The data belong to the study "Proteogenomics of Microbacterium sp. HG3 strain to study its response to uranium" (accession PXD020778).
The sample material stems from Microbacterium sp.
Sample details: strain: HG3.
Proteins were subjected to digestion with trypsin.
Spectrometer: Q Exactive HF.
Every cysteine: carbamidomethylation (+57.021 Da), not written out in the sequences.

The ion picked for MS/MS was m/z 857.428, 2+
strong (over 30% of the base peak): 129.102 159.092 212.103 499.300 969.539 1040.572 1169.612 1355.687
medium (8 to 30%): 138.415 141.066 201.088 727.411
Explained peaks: y1-H2O = 129.102, b2-H2O = 141.066, immonium W = 159.092, internal AE = 201.088, b3-H2O = 212.103, y4 = 499.300, y6 = 727.411, y8 = 969.539, y9 = 1040.572, y10 = 1169.612, y11 = 1355.687
Call: GTAEWEAELLDSHKK - 90%
Formula: C75H116N20O26; Monoisotopic mass: 1712.8370 Da; Bonds covered: 6 of 14; Order taken from the database: G1-E4, E8-L9, L10-D11, S12-K15